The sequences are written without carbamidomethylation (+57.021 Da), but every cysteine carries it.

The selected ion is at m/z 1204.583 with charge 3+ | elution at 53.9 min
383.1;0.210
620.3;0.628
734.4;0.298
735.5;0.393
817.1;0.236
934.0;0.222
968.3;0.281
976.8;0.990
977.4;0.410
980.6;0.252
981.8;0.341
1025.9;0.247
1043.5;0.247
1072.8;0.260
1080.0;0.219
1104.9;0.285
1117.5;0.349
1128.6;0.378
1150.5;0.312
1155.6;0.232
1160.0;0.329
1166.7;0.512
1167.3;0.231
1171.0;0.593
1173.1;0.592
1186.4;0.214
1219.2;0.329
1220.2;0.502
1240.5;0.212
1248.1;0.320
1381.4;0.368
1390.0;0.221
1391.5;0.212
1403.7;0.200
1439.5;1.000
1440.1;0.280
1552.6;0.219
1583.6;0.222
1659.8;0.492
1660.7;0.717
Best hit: DVLVNEYGVEGNRVDSVGYGESRPVADN[Deamidated]ATESGR
Probability: 0.55
Observed mass: 3610.727 Da
What each peak is: y6 (620.3) | y7 (735.5) | y19-H2O²⁺ or y19-NH3²⁺ (968.3) | y19²⁺ (976.8) | y28³⁺ (981.8) | y20-H2O²⁺ or y20-NH3²⁺ (1025.9) | y11 (1117.5) | y33³⁺ (1166.7) | y23²⁺ (1219.2) | b26²⁺ or y27-H2O²⁺ (1381.4) | y27²⁺ (1390.0) | b27²⁺ (1439.5) | b15 (1659.8)

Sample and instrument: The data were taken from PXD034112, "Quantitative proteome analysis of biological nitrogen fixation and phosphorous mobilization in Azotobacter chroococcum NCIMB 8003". The sample: organism: Azotobacter chroococcum; strain: NCIMB 8003; material: cells. Proteolytic enzyme: trypsin. Data were collected with CID fragmentation on Orbitrap Fusion. Fragment m/z values are accurate only to about 0.5.